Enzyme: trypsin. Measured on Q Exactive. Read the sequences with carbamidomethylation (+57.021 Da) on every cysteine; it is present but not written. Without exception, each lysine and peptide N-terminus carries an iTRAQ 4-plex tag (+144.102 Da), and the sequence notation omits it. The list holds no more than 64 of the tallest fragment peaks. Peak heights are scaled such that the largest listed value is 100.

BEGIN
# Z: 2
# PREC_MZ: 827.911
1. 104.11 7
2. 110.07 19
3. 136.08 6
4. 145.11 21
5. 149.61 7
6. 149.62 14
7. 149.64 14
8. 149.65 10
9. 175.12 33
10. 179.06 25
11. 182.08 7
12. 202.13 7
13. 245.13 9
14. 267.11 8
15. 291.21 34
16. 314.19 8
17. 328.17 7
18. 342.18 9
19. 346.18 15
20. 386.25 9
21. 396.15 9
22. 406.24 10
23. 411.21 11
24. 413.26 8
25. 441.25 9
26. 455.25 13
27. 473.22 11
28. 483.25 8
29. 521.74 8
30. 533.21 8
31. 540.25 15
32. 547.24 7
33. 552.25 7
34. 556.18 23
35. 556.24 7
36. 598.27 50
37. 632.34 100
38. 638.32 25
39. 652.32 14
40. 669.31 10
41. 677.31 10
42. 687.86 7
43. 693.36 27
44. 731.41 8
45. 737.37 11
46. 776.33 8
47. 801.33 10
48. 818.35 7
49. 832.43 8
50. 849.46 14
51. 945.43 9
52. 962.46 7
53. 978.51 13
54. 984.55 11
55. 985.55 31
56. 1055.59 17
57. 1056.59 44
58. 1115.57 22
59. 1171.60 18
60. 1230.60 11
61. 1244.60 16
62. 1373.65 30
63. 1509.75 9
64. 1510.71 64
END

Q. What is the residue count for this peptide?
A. It has 12 residues.

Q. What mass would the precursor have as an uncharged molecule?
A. The m/z less the proton mass (1.00728), all multiplied by 2, is 1653.807 Da.

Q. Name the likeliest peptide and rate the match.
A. HEEHERPPFVAY
Match confidence: confident, 99%
Close rivals: none

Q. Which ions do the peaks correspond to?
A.
1373.65 → y11
693.36 → y6
1115.57 → y9
145.11 → tag ion
110.07 → imm. H
1244.60 → y10
540.25 → b3
849.46 → y7
652.32 → b9^2+
978.51 → y8
473.22 → b6-NH3^2+
411.21 → b2
737.37 → b11^2+
677.31 → b4
342.18 → PPF internal
441.25 → PPFV internal
945.43 → b6-NH3
396.15 → EEH internal
521.74 → b7-NH3^2+
832.43 → y7-NH3
182.08 → y1
962.46 → b6
552.25 → EHER internal
136.08 → imm. Y

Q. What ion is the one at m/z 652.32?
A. m/z: 652.32 | Ion: b9^2+ | Description: the first 9 residues (HEEHERPPF), charge 2+